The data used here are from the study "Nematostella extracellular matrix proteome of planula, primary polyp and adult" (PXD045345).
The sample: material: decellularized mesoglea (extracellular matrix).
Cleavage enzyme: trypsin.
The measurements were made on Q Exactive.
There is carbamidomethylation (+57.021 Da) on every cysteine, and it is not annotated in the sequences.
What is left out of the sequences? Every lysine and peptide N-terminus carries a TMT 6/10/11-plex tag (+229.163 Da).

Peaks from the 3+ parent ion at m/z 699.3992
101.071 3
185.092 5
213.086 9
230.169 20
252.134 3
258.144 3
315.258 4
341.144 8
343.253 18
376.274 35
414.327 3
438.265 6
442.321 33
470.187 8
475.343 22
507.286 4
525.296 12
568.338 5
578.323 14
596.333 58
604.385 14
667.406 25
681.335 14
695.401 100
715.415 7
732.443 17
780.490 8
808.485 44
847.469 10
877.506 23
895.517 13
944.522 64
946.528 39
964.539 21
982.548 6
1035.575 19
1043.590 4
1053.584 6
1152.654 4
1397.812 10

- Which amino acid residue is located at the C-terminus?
  It is lysine (K).

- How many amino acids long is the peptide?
  16 amino acid residues.

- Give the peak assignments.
  695.401 b5
944.522 y6
596.333 b4
808.485 b6
376.274 y1
667.406 a5
877.506 b7-H2O
475.343 y2
964.539 b8-H2O
230.169 intact tag
1035.575 b9-H2O
732.443 y4
578.323 b4-H2O
604.385 y3
895.517 b7
525.296 b3
847.469 y5
213.086 PD internal
341.144 PDQ internal
780.490 a6
470.187 PDQE internal
715.415 y4-NH3
1053.584 b9
438.265 b2
982.548 b8
568.338 a4
185.092 PD-CO internal
507.286 b3-H2O
1152.654 b10
1043.590 y7
258.144 SAV internal
101.071 imm. Q

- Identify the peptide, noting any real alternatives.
  * AHSAVLSSAVPDQEVK (confidence 99%)

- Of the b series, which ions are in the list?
  b2, b3, b4, b5, b6, b7, b8, b9 and b10.

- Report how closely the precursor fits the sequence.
  A theoretical m/z of 699.3966 puts the error at +3.7 ppm.